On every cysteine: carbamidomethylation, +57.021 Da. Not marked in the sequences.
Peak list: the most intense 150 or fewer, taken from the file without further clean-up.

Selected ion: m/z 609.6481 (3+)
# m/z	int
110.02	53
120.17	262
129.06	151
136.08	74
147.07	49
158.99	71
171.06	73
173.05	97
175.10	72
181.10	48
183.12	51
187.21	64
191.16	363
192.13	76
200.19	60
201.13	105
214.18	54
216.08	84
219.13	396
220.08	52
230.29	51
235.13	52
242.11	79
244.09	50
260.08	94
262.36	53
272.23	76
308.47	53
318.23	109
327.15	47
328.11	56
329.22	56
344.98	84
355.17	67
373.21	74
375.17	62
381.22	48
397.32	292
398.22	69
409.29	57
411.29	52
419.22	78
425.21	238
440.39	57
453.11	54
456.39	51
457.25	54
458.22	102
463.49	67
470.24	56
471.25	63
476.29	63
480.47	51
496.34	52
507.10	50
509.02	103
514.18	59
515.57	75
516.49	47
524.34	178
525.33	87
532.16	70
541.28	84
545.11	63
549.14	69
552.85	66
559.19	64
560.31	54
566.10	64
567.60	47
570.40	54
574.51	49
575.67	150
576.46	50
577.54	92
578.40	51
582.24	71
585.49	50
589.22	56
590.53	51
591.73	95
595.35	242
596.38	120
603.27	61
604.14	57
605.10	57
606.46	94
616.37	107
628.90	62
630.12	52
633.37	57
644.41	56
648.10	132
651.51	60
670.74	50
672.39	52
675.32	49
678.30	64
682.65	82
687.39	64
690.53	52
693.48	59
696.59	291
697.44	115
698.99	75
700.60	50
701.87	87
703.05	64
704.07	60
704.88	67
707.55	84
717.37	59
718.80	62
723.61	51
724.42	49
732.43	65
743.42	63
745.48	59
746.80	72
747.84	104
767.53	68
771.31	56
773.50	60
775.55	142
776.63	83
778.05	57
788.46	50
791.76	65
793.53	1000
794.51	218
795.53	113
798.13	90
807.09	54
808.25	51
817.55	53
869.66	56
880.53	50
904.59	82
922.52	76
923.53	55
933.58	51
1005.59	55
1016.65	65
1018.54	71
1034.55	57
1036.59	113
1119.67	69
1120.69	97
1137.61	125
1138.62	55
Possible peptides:
1. AFVTGTITNEPTAVSYR (99%)
Calculated mass: 1825.9210 Da
Mass error: +0.8 ppm
Backbone bonds with an ion: 12 of 16
Precursor neutral mass: 1825.922 Da
Assigned peaks: {"120.17": "imm F", "136.08": "imm Y", "175.10": "y1", "191.16": "a2", "201.13": "b2-H2O", "219.13": "b2", "318.23": "b3", "397.32": "y7++", "419.22": "b4", "425.21": "y3", "458.22": "b5-H2O", "476.29": "b5", "509.02": "b10-H2O++", "524.34": "y4", "595.35": "y5", "596.38": "y5 M+1", "690.53": "b7", "701.87": "b14++", "775.55": "y7-H2O", "776.63": "y7-H2O M+1", "793.53": "y7", "794.51": "y7 M+1", "922.52": "y8", "923.53": "y8 M+1", "1034.55": "b10", "1036.59": "y9", "1137.61": "y10", "1138.62": "y10 M+1"}

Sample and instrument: Material from Toxoplasma gondii was analysed. Protease: trypsin. Instrument | Orbitrap Eclipse. Fragment tolerance: 0.5 m/z.